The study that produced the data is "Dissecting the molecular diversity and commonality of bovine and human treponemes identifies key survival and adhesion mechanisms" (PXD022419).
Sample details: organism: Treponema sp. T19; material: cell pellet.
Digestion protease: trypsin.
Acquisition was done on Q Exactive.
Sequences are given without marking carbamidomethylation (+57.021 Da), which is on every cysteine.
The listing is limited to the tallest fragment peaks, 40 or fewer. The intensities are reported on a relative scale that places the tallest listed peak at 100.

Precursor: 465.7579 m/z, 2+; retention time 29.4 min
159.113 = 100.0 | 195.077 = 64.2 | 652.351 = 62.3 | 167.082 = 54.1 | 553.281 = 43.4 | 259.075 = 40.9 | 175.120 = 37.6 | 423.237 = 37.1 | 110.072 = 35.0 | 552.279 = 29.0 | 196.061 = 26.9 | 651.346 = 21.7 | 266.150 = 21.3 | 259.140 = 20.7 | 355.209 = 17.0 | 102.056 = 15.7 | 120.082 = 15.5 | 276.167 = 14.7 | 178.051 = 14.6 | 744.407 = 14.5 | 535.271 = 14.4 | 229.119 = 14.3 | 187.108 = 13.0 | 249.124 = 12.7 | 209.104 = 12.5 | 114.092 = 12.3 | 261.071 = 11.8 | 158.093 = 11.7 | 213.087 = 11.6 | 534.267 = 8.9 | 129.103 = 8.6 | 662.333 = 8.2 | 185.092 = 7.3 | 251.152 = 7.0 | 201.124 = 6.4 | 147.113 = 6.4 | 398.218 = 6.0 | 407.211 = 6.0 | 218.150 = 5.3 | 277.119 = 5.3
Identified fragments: 147.113 y1 +K; 218.150 y2 +A; 355.209 y3 +H; 744.407 y6 +EFL; 187.108 b2 +SV; 129.103 y1-H2O; 201.124 y2-NH3; 159.113 a2; 398.218 internal FLH; 102.056 imm(E); 110.072 imm(H); 120.082 imm(F)
Leading candidate: SVEFLHAK
Confidence in the match: 0.95
Elemental formula: C43H67N11O12
Monoisotopic mass: 929.4971 Da
Precursor mass error: +4.5 ppm
Cleavages seen: 4 of 7
From protein: Leucine-rich repeat domain-containing protein (HMPREF9195_01438, A0AA87NLN1)
Position in protein: 180-187